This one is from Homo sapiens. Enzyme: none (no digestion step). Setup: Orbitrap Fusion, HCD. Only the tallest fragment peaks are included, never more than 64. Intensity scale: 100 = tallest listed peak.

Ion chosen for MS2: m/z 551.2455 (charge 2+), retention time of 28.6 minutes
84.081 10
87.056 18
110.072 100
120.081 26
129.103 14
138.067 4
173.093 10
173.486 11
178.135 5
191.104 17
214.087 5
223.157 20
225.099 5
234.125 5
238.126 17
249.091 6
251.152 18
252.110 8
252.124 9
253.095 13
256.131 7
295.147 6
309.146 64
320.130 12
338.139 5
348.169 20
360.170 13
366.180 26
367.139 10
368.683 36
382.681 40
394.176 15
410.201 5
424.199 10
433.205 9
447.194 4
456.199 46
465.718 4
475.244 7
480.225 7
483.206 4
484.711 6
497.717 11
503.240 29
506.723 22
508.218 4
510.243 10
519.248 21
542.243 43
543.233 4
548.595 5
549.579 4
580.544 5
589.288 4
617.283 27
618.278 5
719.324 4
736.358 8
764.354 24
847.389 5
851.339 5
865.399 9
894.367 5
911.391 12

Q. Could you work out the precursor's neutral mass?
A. The m/z less the proton mass (1.00728), all multiplied by 2, is 1100.476 Da.

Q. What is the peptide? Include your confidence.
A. HLDHNFM(ox)TA, probability 0.99

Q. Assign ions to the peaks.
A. imm. N (87.056), imm. H (110.072), imm. F (120.081), y2-H2O (173.093), y2 (191.104), a2 (223.157), internal-DH-CO (225.099), internal-M(ox)T (249.091), b2 (251.152), internal-HN (252.110), b4²⁺ (252.124), internal-DH (253.095), b5²⁺ (309.146), y3-H2O (320.130), y3 (338.139), b3-H2O (348.169), b3 (366.180), internal-DHN (367.139), b6²⁺ (382.681), b7-H2O²⁺ (447.194), b7²⁺ (456.199), a4 (475.244), internal-LDHN (480.225), b8-H2O²⁺ (497.717), b4 (503.240), b8²⁺ (506.723), prec-CH4SO²⁺ (519.248), prec-H2O²⁺ (542.243), a5 (589.288), b5 (617.283), a6 (736.358), b6 (764.354), b7-CH4SO (847.389), y7 (851.339), b7-NH3 (894.367), b7 (911.391)

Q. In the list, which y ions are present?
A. y2, y3 and y7.

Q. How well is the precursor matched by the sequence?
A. By calculation the m/z is 551.2427, which means an error of +5.0 ppm.